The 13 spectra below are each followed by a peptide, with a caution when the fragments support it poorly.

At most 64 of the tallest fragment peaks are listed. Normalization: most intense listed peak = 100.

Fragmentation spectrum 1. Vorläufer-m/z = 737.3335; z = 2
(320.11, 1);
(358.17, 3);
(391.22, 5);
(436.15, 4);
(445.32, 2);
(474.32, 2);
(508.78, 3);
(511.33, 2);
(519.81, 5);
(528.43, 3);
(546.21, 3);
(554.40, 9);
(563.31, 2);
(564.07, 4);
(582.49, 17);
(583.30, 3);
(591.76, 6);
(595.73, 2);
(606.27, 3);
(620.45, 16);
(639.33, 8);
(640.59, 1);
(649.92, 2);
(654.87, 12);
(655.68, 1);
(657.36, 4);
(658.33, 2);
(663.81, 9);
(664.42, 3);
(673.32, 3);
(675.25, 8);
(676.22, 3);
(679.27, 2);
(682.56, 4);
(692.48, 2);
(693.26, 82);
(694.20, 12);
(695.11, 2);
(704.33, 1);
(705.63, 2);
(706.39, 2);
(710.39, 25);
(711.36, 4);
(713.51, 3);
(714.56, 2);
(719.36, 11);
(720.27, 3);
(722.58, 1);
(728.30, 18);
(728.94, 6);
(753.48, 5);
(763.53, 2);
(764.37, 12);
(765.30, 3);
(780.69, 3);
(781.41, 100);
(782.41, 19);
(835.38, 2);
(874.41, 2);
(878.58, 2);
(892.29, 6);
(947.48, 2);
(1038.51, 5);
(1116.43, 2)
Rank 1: [+229.1629]-QSHGAAPC[+57.0215]SGGSQ[+0.9840] (98%)
Precursor neutral mass: 1472.652 Da
Peak annotations: 358.17 (b1) | 436.15 (y5) | 554.40 (a3) | 582.49 (b3) | 583.30 (b3 iso1) | 620.45 (b11++) | 639.33 (b4) | 654.87 (b12-H2O++) | 663.81 (b12++) | 675.25 (y7-H2O) | 693.26 (y7) | 694.20 (y7 iso1) | 710.39 (b5) | 711.36 (b5 iso1) | 728.30 (parent-H2O++) | 764.37 (y8 or b6-NH3) | 781.41 (b6) | 782.41 (b6 iso1) | 878.58 (b7) | 892.29 (y10) | 1038.51 (b8)

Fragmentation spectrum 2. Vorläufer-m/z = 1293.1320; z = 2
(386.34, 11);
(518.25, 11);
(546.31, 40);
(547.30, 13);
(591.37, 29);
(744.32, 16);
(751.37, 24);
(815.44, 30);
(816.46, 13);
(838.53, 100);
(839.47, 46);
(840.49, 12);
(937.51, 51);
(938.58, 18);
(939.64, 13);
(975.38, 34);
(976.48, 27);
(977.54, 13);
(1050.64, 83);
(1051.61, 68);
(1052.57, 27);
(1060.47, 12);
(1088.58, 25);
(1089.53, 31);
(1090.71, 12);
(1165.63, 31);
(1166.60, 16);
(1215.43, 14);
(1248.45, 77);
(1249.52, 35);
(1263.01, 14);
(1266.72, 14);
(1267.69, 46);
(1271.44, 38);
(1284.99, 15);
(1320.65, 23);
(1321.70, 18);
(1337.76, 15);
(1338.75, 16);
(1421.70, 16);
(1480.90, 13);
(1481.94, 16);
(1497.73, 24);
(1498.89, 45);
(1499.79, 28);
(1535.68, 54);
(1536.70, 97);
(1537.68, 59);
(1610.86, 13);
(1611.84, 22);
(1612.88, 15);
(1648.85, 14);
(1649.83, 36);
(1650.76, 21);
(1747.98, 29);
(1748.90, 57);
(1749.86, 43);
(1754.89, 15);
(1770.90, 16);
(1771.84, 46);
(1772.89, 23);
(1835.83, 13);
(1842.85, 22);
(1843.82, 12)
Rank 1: [+229.1629]-GVC[+57.0215]PTAC[+57.0215]IC[+57.0215]ATDIVSC[+57.0215]TNK[+229.1629] (99%)
Protein match: Amphoterin-induced protein 2 (AMIGO2, Q86SJ2) | Precursor neutral mass: 2584.249 Da | Peptide ends: one end was not made by the enzyme
Peak annotations: 386.34 (b2) | 518.25 (a3) | 546.31 (b3) | 547.30 (b3 iso1) | 591.37 (y3) | 744.32 (b5) | 751.37 (y4) | 815.44 (b6) | 816.46 (b6 iso1) | 838.53 (y5) | 839.47 (y5 iso1) | 937.51 (y6) | 938.58 (y6 iso1) | 975.38 (b7) | 976.48 (b7 iso1) | 1050.64 (y7) | 1051.61 (y7 iso1) | 1060.47 (a8) | 1088.58 (b8) | 1165.63 (y8) | 1166.60 (y8 iso1) | 1248.45 (b9) | 1249.52 (b9 iso1) | 1266.72 (y9) | 1320.65 (y10-NH3) | 1321.70 (y10-NH3 iso1) | 1337.76 (y10) | 1497.73 (y11) | 1535.68 (b12) | 1610.86 (y12) | 1648.85 (b13) | 1747.98 (b14) | 1770.90 (y13)

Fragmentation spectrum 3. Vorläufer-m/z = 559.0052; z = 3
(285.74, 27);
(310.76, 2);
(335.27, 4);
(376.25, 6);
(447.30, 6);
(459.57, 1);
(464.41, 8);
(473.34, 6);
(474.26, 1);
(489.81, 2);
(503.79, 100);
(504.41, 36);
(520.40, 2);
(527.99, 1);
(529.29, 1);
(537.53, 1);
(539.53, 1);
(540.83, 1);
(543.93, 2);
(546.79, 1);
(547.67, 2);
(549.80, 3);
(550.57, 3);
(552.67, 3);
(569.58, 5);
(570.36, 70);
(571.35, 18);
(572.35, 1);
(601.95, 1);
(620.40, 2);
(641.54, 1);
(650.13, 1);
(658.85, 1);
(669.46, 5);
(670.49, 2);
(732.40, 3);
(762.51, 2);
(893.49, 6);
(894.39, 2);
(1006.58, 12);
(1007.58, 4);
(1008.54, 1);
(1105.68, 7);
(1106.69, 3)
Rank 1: no peptide assigned
Precursor neutral mass: 1673.994 Da

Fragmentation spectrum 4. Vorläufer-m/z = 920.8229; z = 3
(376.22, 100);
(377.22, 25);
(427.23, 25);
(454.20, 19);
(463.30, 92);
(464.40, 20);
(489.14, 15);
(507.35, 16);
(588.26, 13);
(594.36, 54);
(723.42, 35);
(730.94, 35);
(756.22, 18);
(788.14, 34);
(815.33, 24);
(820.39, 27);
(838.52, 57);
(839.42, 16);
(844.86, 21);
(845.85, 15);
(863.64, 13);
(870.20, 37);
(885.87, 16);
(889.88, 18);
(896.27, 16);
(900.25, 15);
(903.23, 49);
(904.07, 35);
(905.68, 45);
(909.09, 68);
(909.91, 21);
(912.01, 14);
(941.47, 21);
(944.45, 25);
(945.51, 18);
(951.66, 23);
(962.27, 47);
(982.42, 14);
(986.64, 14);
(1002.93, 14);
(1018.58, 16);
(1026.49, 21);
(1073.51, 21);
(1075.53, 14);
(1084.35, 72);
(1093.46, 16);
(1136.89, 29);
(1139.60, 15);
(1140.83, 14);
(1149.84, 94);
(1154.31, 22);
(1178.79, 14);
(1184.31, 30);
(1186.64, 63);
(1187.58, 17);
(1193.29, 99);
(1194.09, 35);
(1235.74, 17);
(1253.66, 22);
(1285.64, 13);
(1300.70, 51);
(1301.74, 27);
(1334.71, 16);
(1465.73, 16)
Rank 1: IQVISQSSTELNPIEVAIDEMSK[+229.1629] (99%)
Protein match: Dedicator of cytokinesis protein 10 (DOCK10, Q96BY6) | Precursor neutral mass: 2759.447 Da
Peak annotations: 376.22 (y1) | 377.22 (y1 iso1) | 454.20 (b4) | 463.30 (y2) | 464.40 (y2 iso1) | 594.36 (y3) | 723.42 (y4) | 730.94 (y11++) | 756.22 (b14++) | 788.14 (y12++) | 820.39 (y5-H2O or b15++) | 838.52 (y5) | 839.42 (y5 iso1) | 844.86 (y13++) | 870.20 (b16++) | 905.68 (b17++) | 909.09 (y14++) | 944.45 (b9) | 945.51 (b9 iso1) | 951.66 (y6) | 962.27 (b18++) | 1002.93 (y16++) | 1073.51 (b10) | 1084.35 (b20++) | 1149.84 (b21++) | 1154.31 (y19++) | 1184.31 (b22-H2O++) | 1186.64 (b11) | 1187.58 (b11 iso1) | 1193.29 (b22++) | 1300.70 (b12) | 1301.74 (b12 iso1)

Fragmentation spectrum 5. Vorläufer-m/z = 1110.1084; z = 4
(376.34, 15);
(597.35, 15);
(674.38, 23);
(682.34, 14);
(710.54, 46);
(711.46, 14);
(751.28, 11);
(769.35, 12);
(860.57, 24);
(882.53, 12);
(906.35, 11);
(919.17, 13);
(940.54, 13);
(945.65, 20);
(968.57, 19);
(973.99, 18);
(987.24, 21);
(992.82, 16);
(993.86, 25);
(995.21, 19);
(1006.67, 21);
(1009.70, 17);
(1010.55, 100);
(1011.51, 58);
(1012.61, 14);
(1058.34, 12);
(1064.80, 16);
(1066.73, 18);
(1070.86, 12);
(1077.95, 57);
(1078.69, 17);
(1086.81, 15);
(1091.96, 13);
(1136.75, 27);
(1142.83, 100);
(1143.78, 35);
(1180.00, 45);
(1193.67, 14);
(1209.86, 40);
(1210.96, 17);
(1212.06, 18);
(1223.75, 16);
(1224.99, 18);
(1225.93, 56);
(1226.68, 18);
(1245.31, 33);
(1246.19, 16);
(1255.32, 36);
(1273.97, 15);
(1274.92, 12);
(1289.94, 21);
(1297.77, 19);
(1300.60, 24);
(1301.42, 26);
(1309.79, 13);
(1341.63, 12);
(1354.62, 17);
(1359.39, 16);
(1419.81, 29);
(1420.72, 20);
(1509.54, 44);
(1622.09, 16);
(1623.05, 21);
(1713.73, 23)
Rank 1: [+229.1629]-TTHLSIQPPSADLEVQAGQEDVK[+229.1629]LPEGPVHEGAGLK[+229.1629] at M+2 (95%)
Protein match: Protein AHNAK2 (AHNAK2, Q8IVF2) | Precursor neutral mass: 4436.404 Da (M+2 peak)
Peak annotations: 376.34 (y1) | 597.35 (y10++) | 674.38 (y5) | 682.34 (b4) | 710.54 (y12++) | 769.35 (b5) | 860.57 (b14++) | 882.53 (b6) | 906.35 (y22+++) | 940.54 (y7) | 945.65 (y14++) | 973.99 (b16++) | 987.24 (y24+++) | 995.21 (y15++) | 1009.70 (b17++) | 1010.55 (b7) | 1011.51 (b7 iso1) | 1077.95 (y27+++) | 1136.75 (y9) | 1142.83 (y29+++) | 1193.67 (y10) | 1209.86 (y19++) | 1245.31 (y20++) | 1273.97 (b22++ or b32+++) | 1289.94 (y33+++) | 1419.81 (y12) | 1420.72 (y12 iso1) | 1622.09 (b26++) | 1713.73 (y29++)

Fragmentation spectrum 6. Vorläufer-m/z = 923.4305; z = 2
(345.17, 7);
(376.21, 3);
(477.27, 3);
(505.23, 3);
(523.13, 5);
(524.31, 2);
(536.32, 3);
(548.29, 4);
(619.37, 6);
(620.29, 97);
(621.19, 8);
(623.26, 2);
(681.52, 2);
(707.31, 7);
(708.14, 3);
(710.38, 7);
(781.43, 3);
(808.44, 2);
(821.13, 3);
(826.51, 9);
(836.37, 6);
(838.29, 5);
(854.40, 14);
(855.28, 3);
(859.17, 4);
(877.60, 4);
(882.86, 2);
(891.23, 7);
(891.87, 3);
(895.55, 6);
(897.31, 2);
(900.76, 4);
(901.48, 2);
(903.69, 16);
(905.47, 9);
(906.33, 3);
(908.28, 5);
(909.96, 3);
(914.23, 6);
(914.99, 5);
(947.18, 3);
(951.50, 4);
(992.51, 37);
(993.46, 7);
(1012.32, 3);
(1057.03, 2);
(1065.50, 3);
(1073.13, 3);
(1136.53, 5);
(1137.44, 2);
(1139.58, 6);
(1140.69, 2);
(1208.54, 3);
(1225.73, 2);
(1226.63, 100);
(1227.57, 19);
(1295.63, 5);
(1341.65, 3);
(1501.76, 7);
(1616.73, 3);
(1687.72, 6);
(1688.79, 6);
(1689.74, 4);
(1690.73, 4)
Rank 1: [+229.1629]-DC[+57.0215]N[+0.9840]SFPGGASSC[+57.0215]K[+229.1629] (98%)
Protein match: Ephrin type-A receptor 2 (EPHA2, P29317) | Precursor neutral mass: 1844.846 Da
Peak annotations: 345.17 (b1) | 376.21 (y1) | 477.27 (a2) | 505.23 (b2) | 536.32 (y2) | 620.29 (b3) | 621.19 (b3 iso1) | 623.26 (y3) | 707.31 (b4) | 708.14 (b4 iso1) | 710.38 (y4) | 781.43 (y5) | 826.51 (a5) | 836.37 (b5-H2O) | 854.40 (b5) | 855.28 (b5 iso1) | 895.55 (y7) | 951.50 (b6) | 992.51 (y8) | 993.46 (y8 iso1) | 1065.50 (b8) | 1136.53 (b9) | 1137.44 (b9 iso1) | 1139.58 (y9) | 1140.69 (y9 iso1) | 1208.54 (y10-H2O) | 1226.63 (y10) | 1227.57 (y10 iso1) | 1341.65 (y11) | 1501.76 (y12)

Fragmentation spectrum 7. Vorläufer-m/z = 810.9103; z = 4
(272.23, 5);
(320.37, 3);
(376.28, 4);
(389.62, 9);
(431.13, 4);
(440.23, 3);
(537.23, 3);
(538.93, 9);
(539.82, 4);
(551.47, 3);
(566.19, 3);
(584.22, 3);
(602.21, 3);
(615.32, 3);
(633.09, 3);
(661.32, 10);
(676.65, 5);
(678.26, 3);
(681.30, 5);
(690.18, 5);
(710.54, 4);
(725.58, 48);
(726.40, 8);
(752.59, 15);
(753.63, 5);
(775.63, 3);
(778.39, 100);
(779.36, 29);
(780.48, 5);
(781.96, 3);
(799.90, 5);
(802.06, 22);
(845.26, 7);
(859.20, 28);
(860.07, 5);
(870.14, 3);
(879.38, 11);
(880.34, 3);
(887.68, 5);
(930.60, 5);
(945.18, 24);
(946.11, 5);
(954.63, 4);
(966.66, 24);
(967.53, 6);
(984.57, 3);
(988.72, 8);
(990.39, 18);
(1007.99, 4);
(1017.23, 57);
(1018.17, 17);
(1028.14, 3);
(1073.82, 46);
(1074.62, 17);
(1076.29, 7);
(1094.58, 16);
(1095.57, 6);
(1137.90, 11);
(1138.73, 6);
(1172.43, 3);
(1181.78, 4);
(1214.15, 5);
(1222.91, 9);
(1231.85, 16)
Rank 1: [+229.1629]-QSPPLPGREEEPGLGDSGIQSTPGSGHAPR at M+1 (50%); [+229.1629]-QSPPLPGREEEPGLGDSGIQ[+0.9840]STPGSGHAPR (30%); [+229.1629]-Q[+0.9840]SPPLPGREEEPGLGDSGIQSTPGSGHAPR (5%)
Protein match: Palmitoyltransferase ZDHHC5 (ZDHHC5, Q9C0B5) | Precursor neutral mass: 3239.612 Da (M+1 peak)
Peak annotations under the best match: 272.23 (y2) | 389.62 (y8++) | 537.23 (y5) | 661.32 (b10++) | 681.30 (y7) | 725.58 (b11++) | 752.59 (b5) | 753.63 (b5 iso1) | 778.39 (y8) | 779.36 (y8 iso1) | 859.20 (b14++) | 879.38 (y9) | 880.34 (y9 iso1) | 945.18 (b16++) | 966.66 (y10) | 967.53 (y10 iso1) | 988.72 (b17++) | 990.39 (b28+++) | 1017.23 (b18++) | 1073.82 (b19++) | 1094.58 (y11) | 1095.57 (y11 iso1) | 1137.90 (b20++) | 1222.91 (b22-H2O++) | 1231.85 (b22++)

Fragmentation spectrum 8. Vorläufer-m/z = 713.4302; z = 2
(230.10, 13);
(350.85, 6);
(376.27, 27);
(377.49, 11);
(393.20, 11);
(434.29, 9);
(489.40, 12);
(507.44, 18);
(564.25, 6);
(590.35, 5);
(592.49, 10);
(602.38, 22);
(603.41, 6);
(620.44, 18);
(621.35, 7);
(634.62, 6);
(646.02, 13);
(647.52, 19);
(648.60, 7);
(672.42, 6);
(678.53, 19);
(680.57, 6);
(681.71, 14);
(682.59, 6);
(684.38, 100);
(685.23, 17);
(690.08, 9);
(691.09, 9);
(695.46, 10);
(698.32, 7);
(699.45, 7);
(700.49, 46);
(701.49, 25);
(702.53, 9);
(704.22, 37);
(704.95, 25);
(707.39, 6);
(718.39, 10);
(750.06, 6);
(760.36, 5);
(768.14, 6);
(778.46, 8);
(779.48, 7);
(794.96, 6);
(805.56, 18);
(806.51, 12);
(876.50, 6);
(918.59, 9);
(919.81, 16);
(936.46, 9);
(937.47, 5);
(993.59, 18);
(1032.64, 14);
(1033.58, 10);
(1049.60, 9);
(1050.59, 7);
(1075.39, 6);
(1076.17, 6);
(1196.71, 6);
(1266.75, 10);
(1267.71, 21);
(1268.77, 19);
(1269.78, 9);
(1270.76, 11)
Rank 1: [+229.1629]-YNLSAGTIK[+229.1629] at M+1 (99%)
Protein match: Mis18-binding protein 1 (MIS18BP1, Q6P0N0) | Precursor neutral mass: 1424.846 Da (M+1 peak)
Peak annotations: 350.85 (y5-H2O++) | 376.27 (y1) | 393.20 (b1) | 489.40 (y2) | 507.44 (b2) | 590.35 (y3) | 592.49 (a3) | 602.38 (b3-H2O) | 620.44 (b3) | 621.35 (b3 iso1) | 647.52 (y4) | 648.60 (y4 iso1) | 700.49 (y5-H2O) | 704.22 (parent-H2O++) | 707.39 (b4) | 718.39 (y5) | 760.36 (b5-H2O) | 778.46 (b5) | 805.56 (y6) | 806.51 (y6 iso1) | 918.59 (y7) | 936.46 (b7) | 937.47 (b7 iso1) | 1032.64 (y8) | 1033.58 (y8 iso1) | 1049.60 (b8) | 1050.59 (b8 iso1)

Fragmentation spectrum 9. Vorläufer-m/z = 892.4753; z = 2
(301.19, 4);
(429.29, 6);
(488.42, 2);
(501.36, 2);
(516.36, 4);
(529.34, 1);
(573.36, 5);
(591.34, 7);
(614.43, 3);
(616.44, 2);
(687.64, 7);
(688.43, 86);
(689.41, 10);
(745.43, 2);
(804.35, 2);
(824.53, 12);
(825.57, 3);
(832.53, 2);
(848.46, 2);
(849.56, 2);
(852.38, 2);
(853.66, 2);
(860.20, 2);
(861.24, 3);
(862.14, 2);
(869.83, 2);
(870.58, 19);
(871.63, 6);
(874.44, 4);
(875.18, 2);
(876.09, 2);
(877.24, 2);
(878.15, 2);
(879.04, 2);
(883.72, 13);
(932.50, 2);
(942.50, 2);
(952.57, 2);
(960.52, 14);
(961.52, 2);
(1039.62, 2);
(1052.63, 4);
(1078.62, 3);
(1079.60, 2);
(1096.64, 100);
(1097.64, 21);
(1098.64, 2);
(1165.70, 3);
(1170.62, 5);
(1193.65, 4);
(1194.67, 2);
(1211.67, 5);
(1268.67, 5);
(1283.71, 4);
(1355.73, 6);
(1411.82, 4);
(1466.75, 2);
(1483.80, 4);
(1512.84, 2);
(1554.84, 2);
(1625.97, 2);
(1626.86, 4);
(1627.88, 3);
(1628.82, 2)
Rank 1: [+229.1629]-AQSGN[+0.9840]GSQPLLQTPR (99%)
Protein match: Protein sprouty homolog 2 (SPRY2, O43597) | Precursor neutral mass: 1782.936 Da
Peak annotations: 301.19 (b1) | 429.29 (b2) | 501.36 (y4) | 516.36 (b3) | 573.36 (b4) | 614.43 (y5) | 688.43 (b5) | 689.41 (b5 iso1) | 745.43 (b6) | 824.53 (y7) | 825.57 (y7 iso1) | 832.53 (b7) | 883.72 (parent-H2O++) | 942.50 (b8-H2O) | 952.57 (y8) | 960.52 (b8) | 961.52 (b8 iso1) | 1078.62 (y10-H2O) | 1096.64 (y10) | 1097.64 (y10 iso1) | 1170.62 (b10) | 1193.65 (y11-H2O) | 1211.67 (y11) | 1268.67 (y12) | 1283.71 (b11) | 1355.73 (y13) | 1411.82 (b12) | 1466.75 (y14-NH3) | 1483.80 (y14) | 1512.84 (b13)

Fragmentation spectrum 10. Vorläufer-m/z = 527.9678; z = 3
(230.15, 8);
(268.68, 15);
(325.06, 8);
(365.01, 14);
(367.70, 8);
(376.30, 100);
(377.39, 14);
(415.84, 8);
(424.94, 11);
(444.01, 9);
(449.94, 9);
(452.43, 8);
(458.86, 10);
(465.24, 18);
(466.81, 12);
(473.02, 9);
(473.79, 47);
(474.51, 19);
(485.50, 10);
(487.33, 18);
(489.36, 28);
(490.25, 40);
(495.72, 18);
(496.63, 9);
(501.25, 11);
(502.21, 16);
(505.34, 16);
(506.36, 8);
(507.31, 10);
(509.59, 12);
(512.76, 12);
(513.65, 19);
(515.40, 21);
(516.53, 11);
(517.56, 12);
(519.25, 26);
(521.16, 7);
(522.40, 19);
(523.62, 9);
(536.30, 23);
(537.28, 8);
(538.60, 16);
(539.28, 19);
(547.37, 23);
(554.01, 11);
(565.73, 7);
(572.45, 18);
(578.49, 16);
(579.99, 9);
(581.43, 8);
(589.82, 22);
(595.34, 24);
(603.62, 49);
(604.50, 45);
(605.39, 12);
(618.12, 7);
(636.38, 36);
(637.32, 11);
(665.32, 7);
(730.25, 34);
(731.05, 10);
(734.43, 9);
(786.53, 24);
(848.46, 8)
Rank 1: FK[+229.1629]MPDMNIK[+229.1629] (99%)
Protein match: Neuroblast differentiation-associated protein AHNAK (AHNAK, Q09666) | Precursor neutral mass: 1580.882 Da
Peak annotations: 376.30 (y1) | 377.39 (y1 iso1) | 424.94 (b5++) | 473.79 (y6++) | 487.33 (b2-H2O) | 489.36 (y2) | 490.25 (b6++) | 505.34 (b2) | 539.28 (y7++) | 547.37 (b7++) | 603.62 (y3 or b8++) | 636.38 (b3) | 637.32 (b3 iso1) | 734.43 (y4) | 848.46 (b5)

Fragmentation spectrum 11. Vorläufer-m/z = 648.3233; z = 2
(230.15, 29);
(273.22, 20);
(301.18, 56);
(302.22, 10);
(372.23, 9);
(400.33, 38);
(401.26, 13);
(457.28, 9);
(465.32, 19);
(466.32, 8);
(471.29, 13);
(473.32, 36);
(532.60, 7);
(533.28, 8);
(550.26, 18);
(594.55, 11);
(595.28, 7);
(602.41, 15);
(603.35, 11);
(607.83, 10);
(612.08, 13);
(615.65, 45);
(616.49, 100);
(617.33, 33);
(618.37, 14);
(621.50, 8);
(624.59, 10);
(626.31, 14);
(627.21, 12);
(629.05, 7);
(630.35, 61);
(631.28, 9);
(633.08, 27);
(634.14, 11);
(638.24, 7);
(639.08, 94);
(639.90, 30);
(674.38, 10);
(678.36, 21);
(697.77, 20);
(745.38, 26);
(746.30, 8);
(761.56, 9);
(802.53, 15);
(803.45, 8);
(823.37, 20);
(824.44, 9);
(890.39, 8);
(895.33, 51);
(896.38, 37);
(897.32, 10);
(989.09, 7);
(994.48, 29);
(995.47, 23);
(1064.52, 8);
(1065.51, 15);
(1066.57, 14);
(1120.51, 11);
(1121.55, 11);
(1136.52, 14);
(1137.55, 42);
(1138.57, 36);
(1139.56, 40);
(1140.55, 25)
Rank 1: [+229.1629]-AVGC[+57.0215]GAGSSSGR at M+1 (99%)
Protein match: Treslin (TICRR, Q7Z2Z1) | Precursor neutral mass: 1294.632 Da (M+1 peak)
Peak annotations: 273.22 (a1) | 301.18 (b1) | 372.23 (a2) | 400.33 (b2) | 401.26 (b2 iso1) | 457.28 (b3) | 533.28 (y6-NH3) | 550.26 (y6) | 621.50 (y7) | 639.08 (parent-H2O++) | 674.38 (b5) | 678.36 (y8) | 745.38 (b6) | 746.30 (b6 iso1) | 802.53 (b7) | 803.45 (b7 iso1) | 895.33 (y10) | 896.38 (y10 iso1) | 994.48 (y11) | 995.47 (y11 iso1) | 1120.51 (b11)

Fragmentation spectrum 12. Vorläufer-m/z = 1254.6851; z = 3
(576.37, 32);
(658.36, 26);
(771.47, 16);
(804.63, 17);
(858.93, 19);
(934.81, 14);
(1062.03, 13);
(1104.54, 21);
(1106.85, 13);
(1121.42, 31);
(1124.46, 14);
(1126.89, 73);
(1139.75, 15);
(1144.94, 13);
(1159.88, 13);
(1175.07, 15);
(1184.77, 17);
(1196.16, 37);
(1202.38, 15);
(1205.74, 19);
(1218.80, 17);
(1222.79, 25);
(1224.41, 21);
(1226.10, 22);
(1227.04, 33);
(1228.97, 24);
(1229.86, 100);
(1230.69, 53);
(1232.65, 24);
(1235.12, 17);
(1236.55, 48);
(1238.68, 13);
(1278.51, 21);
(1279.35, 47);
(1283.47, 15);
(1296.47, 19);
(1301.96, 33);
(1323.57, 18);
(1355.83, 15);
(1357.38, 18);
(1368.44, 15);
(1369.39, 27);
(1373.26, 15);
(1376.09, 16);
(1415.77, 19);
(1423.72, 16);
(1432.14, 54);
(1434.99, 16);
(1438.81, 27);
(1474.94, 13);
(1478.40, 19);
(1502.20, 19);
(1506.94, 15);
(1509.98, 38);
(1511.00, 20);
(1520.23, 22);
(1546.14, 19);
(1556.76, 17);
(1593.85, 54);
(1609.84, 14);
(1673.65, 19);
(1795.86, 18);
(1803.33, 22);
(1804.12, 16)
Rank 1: [+229.1629]-WELLQQMNVGTRPIN[+0.9840]LEPIFQGYIDSLK[+229.1629] (25%); [+229.1629]-WELLQQMNVGTRPINLEPIFQ[+0.9840]GYIDSLK[+229.1629] (25%); [+229.1629]-WELLQQMN[+0.9840]VGTRPINLEPIFQGYIDSLK[+229.1629] (5%); another sequence or form (45%)
Same sequence; the site is what is uncertain.
Precursor neutral mass: 3761.033 Da
Peak annotations under the best match: 576.37 (y3) | 658.36 (b3) | 771.47 (b4) | 804.63 (y5) | 1126.89 (b17++) | 1196.16 (y19++) | 1232.65 (b19++) | 1368.44 (y22++) | 1432.14 (y23++) | 1509.98 (y11) | 1511.00 (y11 iso1) | 1593.85 (b25++) | 1609.84 (y26++)

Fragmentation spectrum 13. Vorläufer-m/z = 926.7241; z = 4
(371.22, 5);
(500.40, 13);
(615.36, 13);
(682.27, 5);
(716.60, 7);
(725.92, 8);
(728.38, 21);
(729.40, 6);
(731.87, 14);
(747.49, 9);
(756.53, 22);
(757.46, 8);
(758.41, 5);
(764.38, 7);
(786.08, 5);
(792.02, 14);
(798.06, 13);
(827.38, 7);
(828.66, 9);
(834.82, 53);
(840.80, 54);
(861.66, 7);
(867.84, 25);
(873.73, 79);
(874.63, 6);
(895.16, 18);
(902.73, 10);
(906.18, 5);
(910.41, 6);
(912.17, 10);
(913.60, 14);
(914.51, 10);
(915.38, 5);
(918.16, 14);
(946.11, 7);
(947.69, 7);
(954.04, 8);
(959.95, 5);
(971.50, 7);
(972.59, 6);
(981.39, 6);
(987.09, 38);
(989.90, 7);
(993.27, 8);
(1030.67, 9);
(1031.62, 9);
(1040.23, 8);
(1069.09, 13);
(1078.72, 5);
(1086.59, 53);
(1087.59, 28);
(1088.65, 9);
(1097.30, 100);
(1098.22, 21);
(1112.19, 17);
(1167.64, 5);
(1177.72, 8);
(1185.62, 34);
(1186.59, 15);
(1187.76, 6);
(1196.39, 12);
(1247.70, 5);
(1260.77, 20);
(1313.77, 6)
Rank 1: [+229.1629]-IEIHEQEAILHNFSSTNPTQVN[+0.9840]GSVIDEPVR (95%)
Protein match: Proliferation marker protein Ki-67 (MKI67, P46013) | Precursor neutral mass: 3702.867 Da
Peak annotations: 371.22 (y3) | 500.40 (y4) | 615.36 (y5) | 728.38 (y6) | 729.40 (y6 iso1) | 731.87 (b17+++) | 756.53 (y14++) | 798.06 (b19+++) | 827.38 (y7) | 840.80 (b20+++) | 873.73 (b21+++) | 902.73 (b13++) | 912.17 (b22+++) | 914.51 (y8) | 915.38 (y8 iso1) | 971.50 (y9) | 993.27 (b25+++) | 1030.67 (b26+++) | 1040.23 (b16++) | 1069.09 (b27+++) | 1086.59 (y10) | 1087.59 (y10 iso1) | 1097.30 (b17++) | 1112.19 (b28+++) | 1167.64 (y11-H2O) | 1185.62 (y11) | 1186.59 (y11 iso1) | 1196.39 (b19++) | 1313.77 (y12)

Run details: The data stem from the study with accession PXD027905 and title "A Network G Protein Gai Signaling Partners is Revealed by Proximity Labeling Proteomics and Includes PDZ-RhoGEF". The biological material was derived from Homo sapiens. The study used BioID2 proximity labeling in intact cells to find proteins that selectively interact with the GTP-bound (active) form of Gαi1. Biotinylated proteins from cells expressing BioID2-tagged Gαi1 constructs, including a constitutively active mutant, were compared by TMT 10-plex quantitative proteomics. All conditions are multiplexed in one pooled, fractionated sample. enzyme=trypsin. Spectra were acquired by CID fragmentation; the instrument was Orbitrap Fusion. Fragment m/z values are accurate only to about 0.5.